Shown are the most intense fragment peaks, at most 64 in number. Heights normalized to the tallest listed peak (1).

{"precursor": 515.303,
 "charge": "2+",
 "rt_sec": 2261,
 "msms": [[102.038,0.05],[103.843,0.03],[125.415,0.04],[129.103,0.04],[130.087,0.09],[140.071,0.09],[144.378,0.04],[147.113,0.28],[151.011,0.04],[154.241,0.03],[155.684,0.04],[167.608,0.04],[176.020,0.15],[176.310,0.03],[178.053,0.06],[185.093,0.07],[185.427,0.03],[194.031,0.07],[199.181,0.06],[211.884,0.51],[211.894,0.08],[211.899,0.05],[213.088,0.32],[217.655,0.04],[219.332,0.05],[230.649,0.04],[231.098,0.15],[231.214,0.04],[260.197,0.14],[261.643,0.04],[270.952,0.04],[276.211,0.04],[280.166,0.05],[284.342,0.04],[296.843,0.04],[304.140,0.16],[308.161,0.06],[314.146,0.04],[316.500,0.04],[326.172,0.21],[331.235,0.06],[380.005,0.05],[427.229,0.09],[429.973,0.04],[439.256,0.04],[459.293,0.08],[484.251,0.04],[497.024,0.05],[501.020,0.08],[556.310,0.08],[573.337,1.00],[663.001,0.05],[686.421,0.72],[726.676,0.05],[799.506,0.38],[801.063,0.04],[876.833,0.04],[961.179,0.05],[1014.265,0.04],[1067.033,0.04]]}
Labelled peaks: 147.113 [y1], 260.197 [y2], 331.235 [y3], 459.293 [y4], 573.337 [y5], 686.421 [y6], 799.506 [y7], 231.098 [b2], 129.103 [y1-18], 130.087 [y1-17], 556.310 [y5-17], 213.088 [b2-18], 326.172 [b3-18], 439.256 [b4-18], 314.146 [int NQA], 427.229 [int LNQA]
Best match: ETLLNQAIK [0.99]
Elemental formula: C45H80N12O15
Intensity explained: 57%
Measured neutral mass: 1028.591 Da

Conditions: This sample is of Homo sapiens origin. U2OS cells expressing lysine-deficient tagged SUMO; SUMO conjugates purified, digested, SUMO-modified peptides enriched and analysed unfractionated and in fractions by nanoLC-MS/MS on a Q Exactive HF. Recorded for this sample: strain: U2OS; material: cells; method: Q Exactive HF; fraction: F2. The peptides result from digestion with trypsin. The fragments were produced by HCD.